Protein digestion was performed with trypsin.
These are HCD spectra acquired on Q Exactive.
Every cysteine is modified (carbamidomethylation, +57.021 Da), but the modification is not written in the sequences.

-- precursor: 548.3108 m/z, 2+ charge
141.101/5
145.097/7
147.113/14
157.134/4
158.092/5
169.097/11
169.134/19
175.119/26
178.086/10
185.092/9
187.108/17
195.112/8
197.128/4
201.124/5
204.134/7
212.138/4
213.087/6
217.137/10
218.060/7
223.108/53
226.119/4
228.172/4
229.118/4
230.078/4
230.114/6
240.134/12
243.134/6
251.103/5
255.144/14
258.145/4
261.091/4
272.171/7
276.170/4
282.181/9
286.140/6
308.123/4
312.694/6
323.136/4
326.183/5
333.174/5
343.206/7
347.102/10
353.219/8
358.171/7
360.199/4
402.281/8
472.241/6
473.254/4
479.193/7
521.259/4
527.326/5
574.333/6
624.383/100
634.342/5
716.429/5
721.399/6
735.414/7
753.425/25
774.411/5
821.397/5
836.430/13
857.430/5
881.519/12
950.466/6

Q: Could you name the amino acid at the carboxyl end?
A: Arginine, i.e. R.

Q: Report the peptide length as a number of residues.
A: Residues: 10.

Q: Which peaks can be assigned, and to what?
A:
mz,ion
158.092,y1-NH3
175.119,y1
187.108,a2
255.144,y2-NH3
272.171,y2
282.181,internal PAL
312.694,y6^2+
326.183,y3-NH3
343.206,y3
353.219,internal PALA
472.241,b4
527.326,y5
624.383,y6
735.414,b7-H2O
753.425,b7
881.519,y8

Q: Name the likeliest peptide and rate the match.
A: DVKEPALAPR
Estimated confidence: very high

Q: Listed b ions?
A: b4 and b7.

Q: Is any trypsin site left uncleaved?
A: 1 skipped, after K3.